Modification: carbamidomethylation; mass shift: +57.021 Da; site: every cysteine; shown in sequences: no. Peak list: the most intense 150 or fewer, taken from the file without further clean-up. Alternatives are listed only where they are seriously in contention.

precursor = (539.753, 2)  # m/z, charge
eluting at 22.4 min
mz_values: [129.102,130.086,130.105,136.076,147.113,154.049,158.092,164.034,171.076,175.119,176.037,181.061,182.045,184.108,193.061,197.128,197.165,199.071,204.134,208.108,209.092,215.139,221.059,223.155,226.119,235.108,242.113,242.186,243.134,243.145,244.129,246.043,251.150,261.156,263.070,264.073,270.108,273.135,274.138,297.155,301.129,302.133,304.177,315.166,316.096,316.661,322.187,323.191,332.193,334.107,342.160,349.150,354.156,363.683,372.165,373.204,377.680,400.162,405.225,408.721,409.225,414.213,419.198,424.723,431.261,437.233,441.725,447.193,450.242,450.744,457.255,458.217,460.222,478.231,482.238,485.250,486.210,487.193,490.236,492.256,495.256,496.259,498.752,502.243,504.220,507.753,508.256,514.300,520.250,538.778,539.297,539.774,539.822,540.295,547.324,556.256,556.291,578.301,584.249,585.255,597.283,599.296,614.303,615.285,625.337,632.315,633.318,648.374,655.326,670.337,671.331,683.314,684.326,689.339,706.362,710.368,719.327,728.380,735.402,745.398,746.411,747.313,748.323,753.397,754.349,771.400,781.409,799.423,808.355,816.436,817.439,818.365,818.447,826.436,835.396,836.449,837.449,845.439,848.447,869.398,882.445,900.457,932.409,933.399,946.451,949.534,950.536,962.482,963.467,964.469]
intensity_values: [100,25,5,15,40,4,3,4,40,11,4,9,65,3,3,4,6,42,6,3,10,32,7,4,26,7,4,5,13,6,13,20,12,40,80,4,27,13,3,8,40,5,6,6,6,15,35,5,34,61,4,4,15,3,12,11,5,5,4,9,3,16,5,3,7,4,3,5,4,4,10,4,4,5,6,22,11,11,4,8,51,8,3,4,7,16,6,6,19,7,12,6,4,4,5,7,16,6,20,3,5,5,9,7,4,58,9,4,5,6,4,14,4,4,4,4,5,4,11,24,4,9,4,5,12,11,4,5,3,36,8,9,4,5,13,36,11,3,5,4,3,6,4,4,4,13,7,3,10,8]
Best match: DM(ox)ALHYANK
Probability: 99%
Competing matches: n/a
Modified residues: oxidation on M2 | Chemical formula: C46H71N13O15S | Intensity explained: 56% | Cleavages seen: 8 of 8 | Source protein: T-complex protein 1 subunit theta (CCT8, P50990) | Residues: 299-307 | Neutral mass: 1077.491 Da | Order taken from the database: none
Annotation: y(1)-H2O (129.102) | y(1)-NH3 (130.086) | y(1)-H2O isotope (130.105) | Y immonium (136.076) | y(1) (147.113) | b(2)-CH4SO (199.071) | y(2)-H2O (243.145) | y(2)-NH3 (244.129) | y(2) (261.156) | b(2) (263.070) | b(2) isotope (264.073) | b(3)-CH4SO (270.108) | y(3)-NH3 (315.166) | b(3)-H2O (316.096) | y(5)^2 (316.661) | int(ALH) (322.187) | int(ALH) isotope (323.191) | y(3) (332.193) | b(3) (334.107) | int(YAN) (349.150) | int(HYA) (372.165) | y(6)^2 (373.204) | y(7)^2 (408.721) | y(7)^2 isotope (409.225) | int(LHY) (414.213) | a(4) (419.198) | b(4) (447.193) | y(8)-CH4SO^2 (450.242) | y(8)-CH4SO^2 isotope (450.744) | y(4)-NH3 (478.231) | y(8)^2 (482.238) | int(ALHY) (485.250) | int(HYAN) (486.210) | y(4) (495.256) | y(4) isotope (496.259) | p-CH4SO^2 (507.753) | p-CH4SO^2 isotope (508.256) | b(5)-CH4SO (520.250) | a(5) (556.256) | b(5) (584.249) | b(5) isotope (585.255) | y(5)-NH3 (615.285) | y(5) (632.315) | y(5) isotope (633.318) | b(6)-CH4SO (683.314) | y(6) (745.398) | b(6) (747.313) | b(7)-CH4SO (754.349) | y(7) (816.436) | y(7) isotope (817.439) | y(7) 2nd isotope (818.447) | y(8)-NH3 (946.451) | y(8) (963.467) | y(8) isotope (964.469)

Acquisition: Species of origin: Homo sapiens. Sample conditions: clinical group: histologically normal; time: fetal; material: gut; extract: basic reversed-phase peptide fractionation; method: basic reversed-phase fractionation, LTQ Orbitrap Elite; fraction: 16. The spectra were recorded with HCD fragmentation.